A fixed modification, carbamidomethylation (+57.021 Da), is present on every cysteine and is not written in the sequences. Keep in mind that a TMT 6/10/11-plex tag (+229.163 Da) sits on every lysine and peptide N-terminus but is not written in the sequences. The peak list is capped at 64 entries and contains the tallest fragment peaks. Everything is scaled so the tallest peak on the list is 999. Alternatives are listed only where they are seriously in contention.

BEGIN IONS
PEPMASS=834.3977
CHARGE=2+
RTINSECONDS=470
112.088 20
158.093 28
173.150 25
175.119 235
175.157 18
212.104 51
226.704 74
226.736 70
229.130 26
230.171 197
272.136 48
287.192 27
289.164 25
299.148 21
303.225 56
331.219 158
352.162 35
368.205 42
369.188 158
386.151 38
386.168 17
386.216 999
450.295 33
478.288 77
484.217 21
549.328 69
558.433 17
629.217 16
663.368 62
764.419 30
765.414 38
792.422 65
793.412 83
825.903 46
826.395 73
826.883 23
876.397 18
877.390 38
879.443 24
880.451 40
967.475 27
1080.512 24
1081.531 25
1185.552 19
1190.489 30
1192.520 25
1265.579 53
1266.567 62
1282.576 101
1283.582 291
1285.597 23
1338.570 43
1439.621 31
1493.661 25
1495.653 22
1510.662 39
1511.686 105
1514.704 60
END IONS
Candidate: TFANESSNSDPNR
Confidence: fairly confident
Molecular formula: C65[13C]4H107N20[15N]O27
Theoretical neutral mass: 1666.7750 Da
Bond coverage: 10 of 12
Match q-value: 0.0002
Neutral mass: 1666.781 Da
Order not shown by the fragments: S7-N8, S9-D10
What each peak is:
386.216: y3
175.119: y1
230.171: whole tag
331.219: b1
369.188: y3-NH3
1282.576: b10
478.288: b2
826.395: precursor-NH3 2+ isotope
549.328: b3
792.422: b5
663.368: b4
1266.567: b10-NH3 isotope
303.225: a1
1265.579: b10-NH3
212.104: int PN
272.136: y2-NH3
825.903: precursor-NH3 2+
368.205: y3-H2O
450.295: a2
1190.489: y11
764.419: a5
158.093: y1-NH3
1081.531: b8 isotope
1493.661: b12
289.164: y2
1080.512: b8
879.443: b6
826.883: precursor-NH3 2+ 2nd isotope
484.217: y4-NH3
112.088: immonium R-NH3
876.397: y8
386.168: y7-H2O 2+

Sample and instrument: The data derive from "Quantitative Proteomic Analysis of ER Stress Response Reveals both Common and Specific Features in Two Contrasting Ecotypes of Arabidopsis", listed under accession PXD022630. Species sampled: Arabidopsis thaliana. Sample details: material: whole seedlings. The proteins had been digested by trypsin. Mass spectrometer: Q Exactive. Fragmentation method: HCD.